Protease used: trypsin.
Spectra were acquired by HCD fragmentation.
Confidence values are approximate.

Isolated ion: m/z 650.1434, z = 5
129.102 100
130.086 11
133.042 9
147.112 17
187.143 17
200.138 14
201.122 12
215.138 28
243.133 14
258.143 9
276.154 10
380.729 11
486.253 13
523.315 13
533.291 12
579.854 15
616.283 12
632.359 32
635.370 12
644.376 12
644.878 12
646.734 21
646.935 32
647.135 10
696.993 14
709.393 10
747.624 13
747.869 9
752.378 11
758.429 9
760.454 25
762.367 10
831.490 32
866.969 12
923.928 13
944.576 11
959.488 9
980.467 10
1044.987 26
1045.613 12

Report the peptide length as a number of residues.
A total of 27 residues.

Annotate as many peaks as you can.
147.112 y1; 276.154 y2; 533.291 y4; 632.359 y5; 760.454 y6; 380.729 y6++; 831.490 y7; 944.576 y8; 1045.613 y9; 523.315 y9++; 579.854 y10++; 644.376 y11++; 758.429 y13++; 959.488 y24+++; 486.253 b4; 923.928 b15++; 616.283 b15+++; 980.467 b16++; 1044.987 b17++; 696.993 b17+++; 129.102 y1-H2O; 130.086 y1-NH3; 258.143 y2-H2O; 635.370 y11-H2O++; 646.734 p-NH3^5; 187.143 internal LT-CO; 200.138 internal AK; 215.138 internal LT; 243.133 internal LE; 133.042 imm C(cam); 644.878 y11++ isotope; 646.935 p-NH3^5 isotope; 647.135 p-NH3^5 2nd isotope

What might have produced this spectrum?
KLEDEC[Carbamidomethyl]SELKRDIDDLELTLAKVEKEK [confident, 99%]

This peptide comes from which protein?
Myosin-7 (MYH7, P12883), residues 942 to 968.